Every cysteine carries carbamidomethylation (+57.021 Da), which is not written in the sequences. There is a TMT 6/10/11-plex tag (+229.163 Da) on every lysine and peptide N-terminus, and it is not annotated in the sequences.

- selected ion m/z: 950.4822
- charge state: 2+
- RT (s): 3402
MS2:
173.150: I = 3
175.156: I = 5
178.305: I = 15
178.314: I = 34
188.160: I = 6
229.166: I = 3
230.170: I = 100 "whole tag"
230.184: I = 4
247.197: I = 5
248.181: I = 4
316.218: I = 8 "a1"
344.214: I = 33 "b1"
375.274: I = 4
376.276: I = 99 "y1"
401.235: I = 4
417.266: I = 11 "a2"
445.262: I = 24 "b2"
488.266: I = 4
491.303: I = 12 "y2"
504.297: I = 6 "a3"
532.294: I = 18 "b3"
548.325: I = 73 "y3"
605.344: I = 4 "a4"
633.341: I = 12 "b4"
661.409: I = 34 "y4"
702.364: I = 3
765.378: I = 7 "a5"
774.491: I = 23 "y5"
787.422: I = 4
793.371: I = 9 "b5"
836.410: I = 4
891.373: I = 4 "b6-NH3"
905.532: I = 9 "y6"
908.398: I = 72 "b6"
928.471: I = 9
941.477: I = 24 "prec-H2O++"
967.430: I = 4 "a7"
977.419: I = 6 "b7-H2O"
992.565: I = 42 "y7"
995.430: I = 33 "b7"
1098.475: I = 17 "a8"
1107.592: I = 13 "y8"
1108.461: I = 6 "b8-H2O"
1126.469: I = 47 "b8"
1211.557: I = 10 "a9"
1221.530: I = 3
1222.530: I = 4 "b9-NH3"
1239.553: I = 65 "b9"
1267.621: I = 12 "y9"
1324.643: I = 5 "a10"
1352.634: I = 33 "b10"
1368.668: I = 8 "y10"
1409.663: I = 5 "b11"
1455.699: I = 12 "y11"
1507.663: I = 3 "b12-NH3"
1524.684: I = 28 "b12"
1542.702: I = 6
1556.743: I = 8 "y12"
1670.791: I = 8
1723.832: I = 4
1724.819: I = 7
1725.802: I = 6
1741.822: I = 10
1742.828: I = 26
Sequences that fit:
1. NTSTCDSMLIGDK | 99%
Mods: only the fixed ones
Elemental formula: C72[13C]8H136N18[15N]2O28S2
Monoisotopic mass: 1898.9483 Da
Mass error: +0.8 ppm
Share of listed intensity explained: 84%
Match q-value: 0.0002
Measured neutral mass: 1898.950 Da
Order not fixed by the main ion series: none

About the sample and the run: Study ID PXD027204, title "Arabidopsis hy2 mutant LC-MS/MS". The origin of the sample is Arabidopsis thaliana. Sample conditions: strain: Col-4; material: seedlings; genotype: wild type; medium: half-strength Murashige and Skoog, 1% sucrose, agar; fraction: 5. Enzymatic digestion was performed using trypsin. Mass spectrometer: Orbitrap Fusion Lumos. Fragmentation method: HCD.